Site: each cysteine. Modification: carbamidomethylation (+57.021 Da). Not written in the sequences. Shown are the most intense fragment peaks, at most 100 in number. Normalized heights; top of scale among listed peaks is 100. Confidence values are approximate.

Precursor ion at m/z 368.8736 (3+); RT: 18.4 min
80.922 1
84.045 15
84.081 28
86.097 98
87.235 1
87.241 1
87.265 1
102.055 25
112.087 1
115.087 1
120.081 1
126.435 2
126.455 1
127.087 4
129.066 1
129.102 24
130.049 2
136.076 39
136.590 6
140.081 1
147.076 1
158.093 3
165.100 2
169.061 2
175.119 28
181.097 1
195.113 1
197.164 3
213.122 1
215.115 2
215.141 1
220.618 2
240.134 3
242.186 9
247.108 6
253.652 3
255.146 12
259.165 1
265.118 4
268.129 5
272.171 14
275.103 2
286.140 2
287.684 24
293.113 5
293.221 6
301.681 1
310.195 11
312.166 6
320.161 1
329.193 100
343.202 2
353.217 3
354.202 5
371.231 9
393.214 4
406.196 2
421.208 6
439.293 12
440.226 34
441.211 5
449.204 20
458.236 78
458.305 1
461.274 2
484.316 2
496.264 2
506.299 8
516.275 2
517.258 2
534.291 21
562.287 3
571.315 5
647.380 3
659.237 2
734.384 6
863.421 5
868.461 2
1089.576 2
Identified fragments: 175.119 = y1+ +R, 272.171 = y2+ +P, 136.590 = y2++, 329.193 = y3+ +G, 165.100 = y3++, 458.236 = y4+ +E, 571.315 = y5+ +L, 734.384 = y6+ +Y, 863.421 = y7+ +E, 496.264 = y8++ +K, 242.186 = b2+ +LK, 371.231 = b3+ +E, 534.291 = b4+ +Y, 647.380 = b5+ +L, 158.093 = y1-NH3+, 255.146 = y2-NH3+, 312.166 = y3-NH3+, 440.226 = y4-H2O+, 441.211 = y4-NH3+, 220.618 = y4-H2O++, 353.217 = b3-H2O+, 354.202 = b3-NH3+, 506.299 = a4+, 265.118 = int. EY-CO, 275.103 = int. EY-H2O, 293.113 = int. EY, 406.196 = int. EYL, 421.208 = int. KEY, 84.045 = immonium E-H2O, 84.081 = immonium K-NH3, 86.097 = immonium L/I, 102.055 = immonium E, 112.087 = immonium R-NH3, 136.076 = immonium Y
Peptide candidates: {"LKEYLEGPR": "99%"}
Calculated mass: 1103.5975 Da
Matched intensity: 77%
Bonds covered: 8 of 8
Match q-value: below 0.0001
Protein's organism: Sordaria macrospora

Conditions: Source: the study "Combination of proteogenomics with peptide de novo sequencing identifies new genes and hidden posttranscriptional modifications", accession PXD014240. Source species: Sordaria macrospora. Digestion was done with trypsin.